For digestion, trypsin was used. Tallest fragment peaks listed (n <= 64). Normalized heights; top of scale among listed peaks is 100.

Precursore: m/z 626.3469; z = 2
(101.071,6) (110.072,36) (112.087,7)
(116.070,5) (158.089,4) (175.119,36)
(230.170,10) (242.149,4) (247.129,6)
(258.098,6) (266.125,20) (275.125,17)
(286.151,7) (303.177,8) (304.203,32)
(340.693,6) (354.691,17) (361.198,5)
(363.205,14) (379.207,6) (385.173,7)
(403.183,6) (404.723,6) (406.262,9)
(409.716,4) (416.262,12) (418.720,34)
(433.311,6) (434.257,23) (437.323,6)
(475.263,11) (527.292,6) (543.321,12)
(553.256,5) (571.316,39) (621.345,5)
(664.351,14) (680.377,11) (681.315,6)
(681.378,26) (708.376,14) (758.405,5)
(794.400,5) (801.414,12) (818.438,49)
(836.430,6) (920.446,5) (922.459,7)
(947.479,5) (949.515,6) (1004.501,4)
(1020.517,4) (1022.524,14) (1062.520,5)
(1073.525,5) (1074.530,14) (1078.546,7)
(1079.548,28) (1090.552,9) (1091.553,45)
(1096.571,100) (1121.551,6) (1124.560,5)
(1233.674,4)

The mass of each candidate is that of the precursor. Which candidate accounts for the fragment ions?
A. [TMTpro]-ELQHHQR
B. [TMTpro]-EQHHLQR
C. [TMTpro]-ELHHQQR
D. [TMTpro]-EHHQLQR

It is D, [TMTpro]-EHHQLQR. Matched fragment ions of the b and y series: 7 for A, 10 for B, 7 for C and 12 for D.

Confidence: near certain
Interpreted peaks:
  175.119 y(1)
  303.177 y(2)
  416.262 y(3)
  681.378 y(5)
  818.438 y(6)
  434.257 b(1)
  571.316 b(2)
  708.376 b(3)
  836.430 b(4)
  418.720 b(4)^2+
  949.515 b(5)
  475.263 b(5)^2+
  286.151 y(2)-NH3
  527.292 y(4)-NH3
  664.351 y(5)-NH3
  801.414 y(6)-NH3
  406.262 a(1)
  543.321 a(2)
  680.377 a(3)
  242.149 int. QL
  247.129 int. HH-CO
  266.125 int. HQ
  275.125 int. HH
  379.207 int. HQL
  403.183 int. HHQ
  101.071 imm(Q)
  110.072 imm(H)
  112.087 imm(R-NH3)